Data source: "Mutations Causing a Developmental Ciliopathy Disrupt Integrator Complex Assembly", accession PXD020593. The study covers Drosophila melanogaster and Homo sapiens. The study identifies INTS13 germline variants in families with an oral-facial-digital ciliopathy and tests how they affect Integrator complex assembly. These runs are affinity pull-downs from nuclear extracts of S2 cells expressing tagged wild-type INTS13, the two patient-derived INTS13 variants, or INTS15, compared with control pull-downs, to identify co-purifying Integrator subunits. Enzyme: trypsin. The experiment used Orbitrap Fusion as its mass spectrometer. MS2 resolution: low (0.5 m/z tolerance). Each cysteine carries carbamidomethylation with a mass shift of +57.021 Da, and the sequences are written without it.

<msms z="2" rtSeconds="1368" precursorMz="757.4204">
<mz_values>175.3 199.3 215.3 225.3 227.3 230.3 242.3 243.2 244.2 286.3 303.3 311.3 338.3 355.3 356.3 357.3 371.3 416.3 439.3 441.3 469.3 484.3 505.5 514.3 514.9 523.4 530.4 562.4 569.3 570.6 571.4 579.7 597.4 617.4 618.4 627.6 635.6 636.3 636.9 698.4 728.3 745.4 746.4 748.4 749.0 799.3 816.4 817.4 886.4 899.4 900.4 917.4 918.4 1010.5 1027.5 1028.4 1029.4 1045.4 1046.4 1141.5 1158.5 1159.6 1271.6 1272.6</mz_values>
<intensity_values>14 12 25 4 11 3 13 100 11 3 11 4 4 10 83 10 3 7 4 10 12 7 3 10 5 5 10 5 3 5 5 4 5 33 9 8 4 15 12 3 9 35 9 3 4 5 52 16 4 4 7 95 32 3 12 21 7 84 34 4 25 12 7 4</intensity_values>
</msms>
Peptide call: LELLQTAQSNLQR
Assignment confidence: 99%
Backbone bonds with an ion: 11 of 12; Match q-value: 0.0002; Source protein: Integrator complex subunit 4 (IntS4, Q9W3E1); Residues: 690-702; Stretches of unproven order: L1-E2
Assigned peaks: [(175.3, "y1 +R"), (303.3, "y2 +Q"), (416.3, "y3 +L"), (530.4, "y4 +N"), (617.4, "y5 +S"), (745.4, "y6 +Q"), (816.4, "y7 +A"), (917.4, "y8 +T"), (1045.4, "y9 +Q"), (523.4, "y9^2"), (1158.5, "y10 +L"), (1271.6, "y11 +L"), (636.3, "y11^2"), (243.2, "b2 +LE"), (356.3, "b3 +L"), (469.3, "b4 +L"), (597.4, "b5 +Q"), (698.4, "b6 +T"), (286.3, "y2-NH3"), (728.3, "y6-NH3"), (799.3, "y7-NH3"), (899.4, "y8-H2O"), (900.4, "y8-NH3"), (1027.5, "y9-H2O"), (1028.4, "y9-NH3"), (514.3, "y9-H2O^2"), (1141.5, "y10-NH3"), (627.6, "y11-H2O^2"), (225.3, "b2-H2O"), (338.3, "b3-H2O"), (215.3, "a2"), (441.3, "a4"), (569.3, "a5"), (748.4, "parent-H2O^2"), (357.3, "b3 13C"), (618.4, "y5 13C"), (746.4, "y6 13C"), (817.4, "y7 13C"), (918.4, "y8 13C"), (1029.4, "y9-NH3 13C"), (1046.4, "y9 13C"), (1159.6, "y10 13C"), (1272.6, "y11 13C")]